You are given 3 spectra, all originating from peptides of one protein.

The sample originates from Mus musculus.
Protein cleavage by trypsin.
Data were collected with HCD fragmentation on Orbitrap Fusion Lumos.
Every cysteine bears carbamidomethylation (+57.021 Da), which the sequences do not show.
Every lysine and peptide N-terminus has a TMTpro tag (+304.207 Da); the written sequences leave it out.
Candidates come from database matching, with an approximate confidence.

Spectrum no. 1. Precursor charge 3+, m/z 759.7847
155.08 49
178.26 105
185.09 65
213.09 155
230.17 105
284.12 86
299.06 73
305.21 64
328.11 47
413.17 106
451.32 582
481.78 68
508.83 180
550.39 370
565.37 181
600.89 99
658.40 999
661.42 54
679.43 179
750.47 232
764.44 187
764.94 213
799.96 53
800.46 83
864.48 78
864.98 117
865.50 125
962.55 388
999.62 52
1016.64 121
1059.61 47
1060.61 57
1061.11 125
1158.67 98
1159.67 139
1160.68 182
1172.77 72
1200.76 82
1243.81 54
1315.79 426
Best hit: IRLTVELADPDAEVK (prob. 99%)
Labelled peaks: y1 at 451.32 | y2 at 550.39 | y3 at 679.43 | y4 at 750.47 | y5 at 865.50 | y6 at 962.55 | y6++ at 481.78 | b6 at 1016.64 | b6++ at 508.83 | b7++ at 565.37 | b8 at 1200.76 | b8++ at 600.89 | b9 at 1315.79 | b9++ at 658.40 | b11++ at 764.44 | b12++ at 799.96 | b13++ at 864.48 | y3-H2O at 661.42 | b6-NH3 at 999.62 | a8 at 1172.77 | int. DP-CO at 185.09 | int. DP at 213.09 | int. ADP at 284.12 | int. DPD at 328.11 | int. PDAE at 413.17 | intact tag at 305.21 | b11++ isotope at 764.94 | b12++ isotope at 800.46 | b13++ isotope at 864.98

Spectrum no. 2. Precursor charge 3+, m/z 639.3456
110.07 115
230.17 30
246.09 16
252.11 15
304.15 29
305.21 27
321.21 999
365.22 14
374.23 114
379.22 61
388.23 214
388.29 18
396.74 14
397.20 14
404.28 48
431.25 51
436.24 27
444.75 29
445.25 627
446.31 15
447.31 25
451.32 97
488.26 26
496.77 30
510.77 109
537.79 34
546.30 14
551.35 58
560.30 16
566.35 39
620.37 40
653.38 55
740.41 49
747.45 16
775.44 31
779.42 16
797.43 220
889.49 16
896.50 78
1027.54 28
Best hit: VFSHNMVGSSDK (prob. 99%)
Labelled peaks: y1 at 451.32 | y2 at 566.35 | y3 at 653.38 | y4 at 740.41 | y5 at 797.43 | y6 at 896.50 | y7 at 1027.54 | b1 at 404.28 | b2 at 551.35 | b4 at 775.44 | b4++ at 388.23 | b5 at 889.49 | b5++ at 445.25 | b6++ at 510.77 | b7++ at 560.30 | y5-H2O at 779.42 | b3-H2O at 620.37 | b4-H2O++ at 379.22 | b5-H2O++ at 436.24 | a4 at 747.45 | int. NM at 246.09 | int. HN at 252.11 | imm H at 110.07 | intact tag at 305.21

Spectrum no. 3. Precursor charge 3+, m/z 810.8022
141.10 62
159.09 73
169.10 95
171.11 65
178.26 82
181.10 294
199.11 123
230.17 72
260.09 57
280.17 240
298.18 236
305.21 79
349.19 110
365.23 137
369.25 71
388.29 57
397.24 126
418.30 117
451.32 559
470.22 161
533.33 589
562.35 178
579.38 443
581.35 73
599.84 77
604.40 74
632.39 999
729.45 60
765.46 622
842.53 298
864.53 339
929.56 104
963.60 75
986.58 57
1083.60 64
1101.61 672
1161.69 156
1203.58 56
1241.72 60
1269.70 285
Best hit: LDVPISGDPAPTVVWQK (prob. 99%)
Labelled peaks: y1 at 451.32 | y2 at 579.38 | y3 at 765.46 | y4 at 864.53 | y5 at 963.60 | y7 at 1161.69 | y7++ at 581.35 | b1 at 418.30 | b2 at 533.33 | b3 at 632.39 | b4 at 729.45 | b5 at 842.53 | b6 at 929.56 | b7 at 986.58 | b8 at 1101.61 | b10 at 1269.70 | y2-NH3 at 562.35 | b8-H2O at 1083.60 | a3 at 604.40 | int. PA-CO at 141.10 | int. PA at 169.10 | int. PT-CO at 171.11 | int. PT-H2O at 181.10 | int. PT at 199.11 | int. SGD at 260.09 | int. PIS-H2O at 280.17 | int. PIS at 298.18 | int. VPIS at 397.24 | int. PISGD at 470.22 | imm W at 159.09 | intact tag at 305.21

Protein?
Myosin-binding protein C, cardiac-type (Mybpc3, O70468).

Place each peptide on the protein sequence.
IRLTVELADPDAEVK (377-391), LDVPISGDPAPTVVWQK (665-681), VFSHNMVGSSDK (1135-1146).

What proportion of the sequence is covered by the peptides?
Sequence coverage is 3% (44 of 1270 residues).